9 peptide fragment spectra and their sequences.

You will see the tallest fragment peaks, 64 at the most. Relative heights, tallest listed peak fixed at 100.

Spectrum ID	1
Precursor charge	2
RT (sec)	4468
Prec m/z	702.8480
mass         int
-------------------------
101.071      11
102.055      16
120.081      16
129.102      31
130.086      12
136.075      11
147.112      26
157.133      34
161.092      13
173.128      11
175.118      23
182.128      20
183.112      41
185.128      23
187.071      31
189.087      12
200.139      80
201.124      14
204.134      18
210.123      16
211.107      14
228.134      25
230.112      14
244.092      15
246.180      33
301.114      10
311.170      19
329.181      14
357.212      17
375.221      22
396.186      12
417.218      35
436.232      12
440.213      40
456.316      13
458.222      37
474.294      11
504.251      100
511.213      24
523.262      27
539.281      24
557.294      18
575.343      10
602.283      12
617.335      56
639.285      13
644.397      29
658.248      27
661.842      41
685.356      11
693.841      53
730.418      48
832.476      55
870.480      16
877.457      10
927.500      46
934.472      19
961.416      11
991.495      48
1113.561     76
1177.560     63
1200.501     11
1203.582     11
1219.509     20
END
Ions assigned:
y5 504.251
a2 200.139
y12-64 1113.561
y12 1177.560
y6 617.335
parent-18^2+ 693.841
y10 991.495
y7 730.418
y10-64 927.500
y4 417.218
b7-17 658.248
b2 228.134
b6-17 511.213
y1 175.118
y9 934.472
immonium E 102.055
y9-64 870.480
b2-18 210.123
internal GEG 244.092
b2-17 211.107
b4-18 396.186
a1 101.071
y8 877.457
internal GEGG 301.114
Peptide call: QVGEGGM(+15.99)LLSGGQR (0.99)
Molecular formula: C56H97N19O21S | Precursor mass error: -0.9 ppm | Protein match: Toxin secretion ATP-binding protein (VC_A1084, Q9KKL9) | Location: 599-612

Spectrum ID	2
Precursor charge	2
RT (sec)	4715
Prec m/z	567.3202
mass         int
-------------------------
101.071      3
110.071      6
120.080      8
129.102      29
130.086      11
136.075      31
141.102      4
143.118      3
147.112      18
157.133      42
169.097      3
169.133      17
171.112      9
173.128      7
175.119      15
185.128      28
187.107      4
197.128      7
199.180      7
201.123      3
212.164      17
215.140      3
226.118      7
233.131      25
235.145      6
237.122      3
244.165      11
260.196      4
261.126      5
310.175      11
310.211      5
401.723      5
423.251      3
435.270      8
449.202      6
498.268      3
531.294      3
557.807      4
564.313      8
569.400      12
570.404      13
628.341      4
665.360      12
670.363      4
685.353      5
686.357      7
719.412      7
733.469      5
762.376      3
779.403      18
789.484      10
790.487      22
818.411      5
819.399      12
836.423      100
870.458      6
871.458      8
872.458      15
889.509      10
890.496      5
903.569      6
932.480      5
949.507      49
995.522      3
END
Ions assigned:
y7 836.423
y8 949.507
a2 157.133
b2 185.128
y6 779.403
y1 175.119
y5 665.360
y7-17 819.399
internal IG 171.112
y4 564.313
immonium F 120.080
y3 435.270
y7-18 818.411
y8-17 932.480
internal IG-28 143.118
y6-17 762.376
Peptide call: ALIGNTEFLR (0.99)
Molecular formula: C51H84N14O15 | Precursor mass error: +1.6 ppm | Protein match: S1 motif domain-containing protein (VC_2716, Q9KNL6) | Location: 589-598

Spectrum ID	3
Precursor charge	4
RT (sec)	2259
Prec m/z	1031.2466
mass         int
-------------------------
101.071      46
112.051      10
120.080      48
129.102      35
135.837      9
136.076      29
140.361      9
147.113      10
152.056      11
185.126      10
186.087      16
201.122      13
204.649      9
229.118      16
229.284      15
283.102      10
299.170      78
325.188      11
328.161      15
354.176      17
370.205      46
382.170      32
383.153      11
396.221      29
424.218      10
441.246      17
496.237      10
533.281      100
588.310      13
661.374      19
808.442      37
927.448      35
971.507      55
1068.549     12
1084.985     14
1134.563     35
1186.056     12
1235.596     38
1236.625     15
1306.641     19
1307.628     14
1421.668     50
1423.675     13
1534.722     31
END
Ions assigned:
y4 533.281
b3 299.170
y7 971.507
y11 1421.668
immonium F 120.080
immonium Q 101.071
b4 370.205
y9 1235.596
y6 808.442
y8 1134.563
immonium Y 136.076
y10 1306.641
y5 661.374
b5 441.246
internal ID 229.118
internal GQ 186.087
internal GQAA 328.161
b6 588.310
internal ID-28 201.122
b5-17 424.218
internal AI 185.126
Peptide call: LGQAAFTATYNNAETAKETSADNFAIDATYYFKPNFR (0.85)
Molecular formula: C186H269N47O60 | Precursor mass error: +3.2 ppm | Protein match: Outer membrane protein U (ompU, P0C6Q6) | Location: 273-309

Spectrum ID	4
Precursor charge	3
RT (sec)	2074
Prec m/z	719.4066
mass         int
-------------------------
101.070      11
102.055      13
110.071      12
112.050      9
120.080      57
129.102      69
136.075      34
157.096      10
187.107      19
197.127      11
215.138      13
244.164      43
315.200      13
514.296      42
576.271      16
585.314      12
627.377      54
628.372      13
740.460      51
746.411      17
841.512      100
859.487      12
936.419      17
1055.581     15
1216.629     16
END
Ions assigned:
y8 841.512
y1-18 129.102
y6 627.377
y7 740.460
y2 244.164
y5 514.296
immonium Y 136.075
b7 746.411
b12 1216.629
y10 1055.581
y3 315.200
internal TI 215.138
b8 859.487
internal TI-18 197.127
immonium Q 101.070
Peptide call: VKAQGYVLGNADVTIIAQAPK (0.90)
Molecular formula: C97H162N26O29 | Precursor mass error: -1.0 ppm | Protein match: 2-C-methyl-D-erythritol 2,4-cyclodiphosphate synthase (ispF, Q9KUJ1) | Location: 85-105

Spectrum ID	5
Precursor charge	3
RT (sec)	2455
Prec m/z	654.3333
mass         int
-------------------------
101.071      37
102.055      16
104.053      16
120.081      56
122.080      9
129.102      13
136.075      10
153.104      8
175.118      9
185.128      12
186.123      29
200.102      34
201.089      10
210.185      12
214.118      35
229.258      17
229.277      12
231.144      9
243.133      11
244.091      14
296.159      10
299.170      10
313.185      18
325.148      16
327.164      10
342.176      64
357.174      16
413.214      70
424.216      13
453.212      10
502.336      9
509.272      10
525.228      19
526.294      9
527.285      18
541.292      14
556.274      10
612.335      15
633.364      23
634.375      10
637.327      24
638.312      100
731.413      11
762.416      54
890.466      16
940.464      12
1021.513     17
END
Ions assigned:
internal AAQA 342.176
y6 762.416
a1 101.071
y5 633.364
y8 1021.513
immonium E 102.055
immonium M 104.053
y7 890.466
b3 357.174
b6 612.335
b5 541.292
b9 940.464
y4 502.336
y1 175.118
Peptide call: QLDLAAQAEMQEMTLLR (0.99)
Molecular formula: C82H141N23O28S2 | Precursor mass error: +1.2 ppm | Protein match: Chaperone protein ClpB (clpB, Q9KU18) | Location: 512-528

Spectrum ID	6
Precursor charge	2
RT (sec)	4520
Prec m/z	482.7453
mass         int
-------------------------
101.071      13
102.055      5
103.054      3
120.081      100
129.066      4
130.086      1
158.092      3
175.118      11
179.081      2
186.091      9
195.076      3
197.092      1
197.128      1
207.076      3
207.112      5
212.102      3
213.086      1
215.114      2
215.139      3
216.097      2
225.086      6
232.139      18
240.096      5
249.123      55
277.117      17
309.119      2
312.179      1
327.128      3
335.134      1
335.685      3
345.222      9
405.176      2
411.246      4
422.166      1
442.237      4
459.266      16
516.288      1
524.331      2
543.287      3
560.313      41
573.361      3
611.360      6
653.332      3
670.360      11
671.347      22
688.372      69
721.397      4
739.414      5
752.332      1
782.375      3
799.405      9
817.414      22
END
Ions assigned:
immonium F 120.081
y6 688.372
a2 249.123
y5 560.313
y7 817.414
y6-17 671.347
y2 232.139
b2 277.117
y4 459.266
immonium Q 101.071
y1 175.118
y6-18 670.360
y7-18 799.405
y3 345.222
immonium E 102.055
y4-17 442.237
y5-17 543.287
y6-18^2+ 335.685
y1-17 158.092
b3 405.176
internal TN 216.097
y2-17 215.114
Peptide call: FEQTNLGR (0.99)
Molecular formula: C41H65N13O14 | Precursor mass error: -1.4 ppm | Protein match: 5'-nucleotidase (nutA, Q9KQ30) | Location: 383-390

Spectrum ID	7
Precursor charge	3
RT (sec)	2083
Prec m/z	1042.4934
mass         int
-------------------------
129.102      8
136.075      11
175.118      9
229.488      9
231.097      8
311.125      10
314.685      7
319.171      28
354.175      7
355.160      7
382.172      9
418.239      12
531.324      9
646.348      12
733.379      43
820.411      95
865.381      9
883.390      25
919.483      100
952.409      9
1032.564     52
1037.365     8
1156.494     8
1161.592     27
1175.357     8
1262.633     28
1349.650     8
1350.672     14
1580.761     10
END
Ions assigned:
y9 919.483
y8 820.411
y10 1032.564
y7 733.379
y3 319.171
b8 883.390
y6 646.348
y4 418.239
immonium Y 136.075
y1 175.118
y5 531.324
b9-18 952.409
b8-18 865.381
internal TE 231.097
Peptide call: EM(+15.99)ATHSPLSGQIDYTESTEIVSSDLVGSR (0.90)
Molecular formula: C130H209N35O52S | Precursor mass error: +2.5 ppm | Protein match: Glyceraldehyde 3-phosphate dehydrogenase (VC_A0843, Q9KLA3) | Location: 430-458

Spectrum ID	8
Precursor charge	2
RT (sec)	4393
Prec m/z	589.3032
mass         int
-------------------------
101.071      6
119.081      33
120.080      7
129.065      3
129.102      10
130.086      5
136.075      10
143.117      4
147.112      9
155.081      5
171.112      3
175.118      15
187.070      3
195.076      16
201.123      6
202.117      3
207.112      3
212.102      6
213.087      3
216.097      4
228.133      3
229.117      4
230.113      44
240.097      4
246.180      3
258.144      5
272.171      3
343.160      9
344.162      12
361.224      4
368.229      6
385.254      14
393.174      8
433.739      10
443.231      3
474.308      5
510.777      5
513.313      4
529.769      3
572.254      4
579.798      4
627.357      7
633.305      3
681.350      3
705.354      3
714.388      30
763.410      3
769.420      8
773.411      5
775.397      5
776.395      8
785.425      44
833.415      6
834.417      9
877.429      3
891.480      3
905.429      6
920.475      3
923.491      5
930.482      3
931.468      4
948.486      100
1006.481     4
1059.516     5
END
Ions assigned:
y8 948.486
y7 785.425
b2 230.113
y6 714.388
y1 175.118
y3 385.254
immonium Y 136.075
b3 393.174
y5 627.357
immonium Q 101.071
y3-17 368.229
b2-18 212.102
y9-17 1059.516
y4 513.313
y8-17 931.468
y9-18^2+ 529.769
a2 202.117
y8-18 930.482
b2-17 213.087
Peptide call: TQYASNQPIR (0.99)
Molecular formula: C50H80N16O17 | Precursor mass error: +2.6 ppm | Protein match: Vitamin B12-binding protein (btuF, Q9KPI6) | Location: 152-161

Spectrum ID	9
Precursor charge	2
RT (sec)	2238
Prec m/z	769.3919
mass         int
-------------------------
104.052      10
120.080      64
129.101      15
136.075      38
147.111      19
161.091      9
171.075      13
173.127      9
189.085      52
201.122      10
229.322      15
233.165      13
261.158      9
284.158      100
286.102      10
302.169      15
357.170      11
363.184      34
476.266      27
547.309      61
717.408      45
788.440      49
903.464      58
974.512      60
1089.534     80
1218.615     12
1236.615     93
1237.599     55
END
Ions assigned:
b3-18 284.158
y12 1236.615
y11 1089.534
immonium F 120.080
y5 547.309
y10 974.512
y9 903.464
b2 189.085
y8 788.440
y7 717.408
y3 363.184
y4 476.266
y1 147.111
y1-18 129.101
b3 302.169
internal IF-28 233.165
b2-18 171.075
y12-18 1218.615
internal SI 201.122
internal IF 261.158
internal SI-28 173.127
a2 161.091
Peptide call: TSIFDADAGIALTDK (0.99)
Molecular formula: C67H108N16O25 | Precursor mass error: +1.4 ppm | Protein match: Glyceraldehyde-3-phosphate dehydrogenase (VC_2000, Q9KQJ8) | Location: 290-304

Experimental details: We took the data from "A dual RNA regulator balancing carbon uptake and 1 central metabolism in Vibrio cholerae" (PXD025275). The sample under study is from Vibrio cholerae O1 biovar El Tor str. N16961. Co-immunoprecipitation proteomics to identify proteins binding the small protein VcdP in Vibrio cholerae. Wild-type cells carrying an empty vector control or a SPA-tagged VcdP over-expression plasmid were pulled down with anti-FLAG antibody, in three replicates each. Recorded for this sample: material: cell lysate immunoprecipitate; genotype: wild type with SPA-tagged vcdP over-expression plasmid; treatment: anti-FLAG pull-down; medium: LB; time: mid-log phase. Proteolysis: trypsin. Precursors were fragmented using HCD; instrument: Q Exactive Plus.